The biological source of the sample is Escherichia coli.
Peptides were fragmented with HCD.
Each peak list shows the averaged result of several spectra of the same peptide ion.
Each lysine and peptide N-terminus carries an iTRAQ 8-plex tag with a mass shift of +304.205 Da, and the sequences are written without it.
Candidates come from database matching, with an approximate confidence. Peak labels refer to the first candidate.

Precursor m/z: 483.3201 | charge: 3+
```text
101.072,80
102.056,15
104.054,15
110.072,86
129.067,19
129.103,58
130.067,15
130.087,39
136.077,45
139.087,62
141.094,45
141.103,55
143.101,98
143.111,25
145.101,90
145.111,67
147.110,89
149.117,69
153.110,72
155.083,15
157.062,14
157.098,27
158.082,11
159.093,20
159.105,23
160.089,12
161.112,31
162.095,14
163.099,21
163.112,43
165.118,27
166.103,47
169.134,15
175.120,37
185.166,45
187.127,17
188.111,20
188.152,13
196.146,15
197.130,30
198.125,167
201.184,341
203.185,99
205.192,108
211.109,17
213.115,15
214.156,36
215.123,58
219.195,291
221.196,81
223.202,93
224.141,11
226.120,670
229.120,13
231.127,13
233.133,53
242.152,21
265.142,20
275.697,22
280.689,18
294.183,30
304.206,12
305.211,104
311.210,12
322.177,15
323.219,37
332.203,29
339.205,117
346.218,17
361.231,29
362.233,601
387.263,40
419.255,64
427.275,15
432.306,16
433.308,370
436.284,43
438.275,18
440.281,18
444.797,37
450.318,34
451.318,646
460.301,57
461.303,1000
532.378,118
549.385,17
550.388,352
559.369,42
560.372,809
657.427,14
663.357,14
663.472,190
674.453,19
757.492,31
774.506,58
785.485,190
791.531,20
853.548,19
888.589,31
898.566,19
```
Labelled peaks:
451.318 y1
550.388 y2
275.697 y2^2+
663.472 y3
791.531 y4
888.589 y5
444.797 y5^2+
362.233 b1
461.303 b2
560.372 b3
657.427 b4
785.485 b5
898.566 b6
774.506 y4-NH3
436.284 y5-NH3^2+
433.308 a2
532.378 a3
757.492 a5
169.134 int. VP-CO
197.130 int. VP
198.125 int. PQ-CO
214.156 int. QL-CO
226.120 int. PQ
242.152 int. QL
339.205 int. PQL
438.275 int. VPQL
101.072 immonium Q
305.211 whole tag
Matches: {"GVVPQLVK": 0.99}
Monoisotopic mass: 1446.9384 Da
Cleavages seen: 7 of 7
Residues the ladder does not order: none